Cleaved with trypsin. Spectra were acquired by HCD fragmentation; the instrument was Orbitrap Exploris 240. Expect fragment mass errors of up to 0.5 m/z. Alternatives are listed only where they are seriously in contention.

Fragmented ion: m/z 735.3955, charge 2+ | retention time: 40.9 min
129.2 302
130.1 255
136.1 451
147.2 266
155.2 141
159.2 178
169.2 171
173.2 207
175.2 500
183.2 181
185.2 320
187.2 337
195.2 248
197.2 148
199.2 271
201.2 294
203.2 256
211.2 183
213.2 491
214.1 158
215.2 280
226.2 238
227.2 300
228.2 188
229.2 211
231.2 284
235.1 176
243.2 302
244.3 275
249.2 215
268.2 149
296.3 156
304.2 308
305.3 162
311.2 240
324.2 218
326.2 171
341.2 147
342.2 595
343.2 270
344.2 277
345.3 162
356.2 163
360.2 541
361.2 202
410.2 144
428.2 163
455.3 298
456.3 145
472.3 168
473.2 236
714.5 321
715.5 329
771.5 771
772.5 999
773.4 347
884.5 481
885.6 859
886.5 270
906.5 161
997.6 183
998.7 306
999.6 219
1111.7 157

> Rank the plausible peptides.
ETELLLGPLAEER
Chance of being right: 99%
Lower-ranked matches: n/a

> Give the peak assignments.
175.2 [y1], 203.2 [a2], 213.2 [b2-18], 231.2 [b2], 304.2 [y2], 342.2 [b3-18], 360.2 [b3], 455.3 [b4-18], 473.2 [b4], 714.5 [y6], 771.5 [y7], 884.5 [y8], 997.6 [y9]

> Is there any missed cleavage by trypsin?
No, none.

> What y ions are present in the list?
y1, y2, y6, y7, y8 and y9.

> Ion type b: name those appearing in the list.
b2, b3 and b4.